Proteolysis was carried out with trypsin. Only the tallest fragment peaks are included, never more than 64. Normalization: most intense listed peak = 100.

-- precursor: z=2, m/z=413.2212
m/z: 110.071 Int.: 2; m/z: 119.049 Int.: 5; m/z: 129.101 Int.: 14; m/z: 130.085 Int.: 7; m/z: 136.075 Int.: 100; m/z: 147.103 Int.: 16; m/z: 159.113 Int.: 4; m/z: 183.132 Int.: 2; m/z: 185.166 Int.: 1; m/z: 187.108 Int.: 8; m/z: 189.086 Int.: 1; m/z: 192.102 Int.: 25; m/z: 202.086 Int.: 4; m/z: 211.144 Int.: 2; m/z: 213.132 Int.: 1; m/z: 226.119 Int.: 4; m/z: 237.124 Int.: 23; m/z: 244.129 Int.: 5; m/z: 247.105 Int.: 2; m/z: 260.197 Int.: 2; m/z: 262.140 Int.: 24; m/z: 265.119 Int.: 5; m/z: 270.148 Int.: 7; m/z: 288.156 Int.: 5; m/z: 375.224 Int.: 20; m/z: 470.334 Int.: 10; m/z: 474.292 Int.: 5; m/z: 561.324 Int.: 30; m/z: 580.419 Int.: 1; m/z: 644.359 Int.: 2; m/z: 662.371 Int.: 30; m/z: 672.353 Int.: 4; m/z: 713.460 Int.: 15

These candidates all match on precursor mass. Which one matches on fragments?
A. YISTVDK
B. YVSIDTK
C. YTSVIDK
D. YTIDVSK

YTSVIDK, listed as C. Ion types: b and y; matched: 2 for A, 1 for B, 6 for C and 3 for D.

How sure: near certain, 99%
Identified fragments: 262.14: y2+; 375.22: y3+; 474.29: y4+; 561.32: y5+; 662.37: y6+; 265.12: b2+; 129.10: y1-H2O+; 130.09: y1-NH3+; 244.13: y2-H2O+; 644.36: y6-H2O+; 247.11: b2-H2O+; 237.12: a2+; 159.11: internal SV-CO; 187.11: internal SV; 189.09: internal TS; 288.16: internal TSV; 136.08: imm. Y